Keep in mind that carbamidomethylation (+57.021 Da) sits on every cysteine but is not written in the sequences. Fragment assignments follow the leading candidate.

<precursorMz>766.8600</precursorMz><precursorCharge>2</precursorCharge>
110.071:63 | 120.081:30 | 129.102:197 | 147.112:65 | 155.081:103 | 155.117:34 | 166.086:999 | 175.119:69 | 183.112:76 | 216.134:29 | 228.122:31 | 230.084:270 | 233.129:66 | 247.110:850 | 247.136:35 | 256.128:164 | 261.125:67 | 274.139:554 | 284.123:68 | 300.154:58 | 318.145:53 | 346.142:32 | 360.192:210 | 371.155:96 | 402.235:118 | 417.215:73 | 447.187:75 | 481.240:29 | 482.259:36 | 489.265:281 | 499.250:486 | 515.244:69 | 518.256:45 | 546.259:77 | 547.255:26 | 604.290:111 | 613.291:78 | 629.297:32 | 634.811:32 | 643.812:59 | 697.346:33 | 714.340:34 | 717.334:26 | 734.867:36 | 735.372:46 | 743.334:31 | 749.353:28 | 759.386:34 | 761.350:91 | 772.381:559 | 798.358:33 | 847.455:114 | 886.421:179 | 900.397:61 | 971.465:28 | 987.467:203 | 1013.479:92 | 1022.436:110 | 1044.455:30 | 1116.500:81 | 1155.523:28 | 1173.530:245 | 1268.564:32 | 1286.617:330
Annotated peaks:
| m/z | ion |
|---|---|
| 274.139 | y3+ |
| 402.235 | y4+ |
| 489.265 | y5+ |
| 604.290 | y6+ |
| 772.381 | y8+ |
| 886.421 | y9+ |
| 987.467 | y10+ |
| 1116.500 | y11+ |
| 1173.530 | y12+ |
| 1286.617 | y13+ |
| 643.812 | y13++ |
| 717.334 | y14++ |
| 247.110 | b2+ |
| 360.192 | b3+ |
| 417.215 | b4+ |
| 546.259 | b5+ |
| 761.350 | b7+ |
| 1044.455 | b10+ |
| 256.128 | y3-H2O+ |
| 1155.523 | y12-H2O+ |
| 634.811 | y13-H2O++ |
| 183.112 | b2-CH4SO+ |
| 482.259 | b5-CH4SO+ |
| 629.297 | b6-H2O+ |
| 697.346 | b7-CH4SO+ |
| 743.334 | b7-H2O+ |
| 734.867 | prec-CH4SO++ |
| 155.081 | PG internal |
| 216.134 | SK internal |
| 233.129 | M[Oxidation]L-CO internal |
| 261.125 | M[Oxidation]L internal |
| 284.123 | PAD internal |
| 300.154 | LGE internal |
| 318.145 | M[Oxidation]LG internal |
| 371.155 | PADS internal |
| 447.187 | M[Oxidation]LGE internal |
| 499.250 | PADSK internal |
| 735.372 | prec-CH4SO++ M+1 |
Top candidate: VM[Oxidation]LGETNPADSKPGT
Match confidence: 0.90
Not ruled out: none found
Calculated monoisotopic mass: 1531.7188 Da
Mass error: -8.7 ppm
Cleavages seen: 11 of 14
Neutral mass: 1531.705 Da
Order taken from the database: P8-A9, P13-T15

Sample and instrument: The sample was obtained from Homo sapiens. Recorded for this sample: extract: multidrug inhibitor bead kinase enrichment; method: 2 m monolithic silica-C18 column, Q Exactive. Fragmentation type: HCD.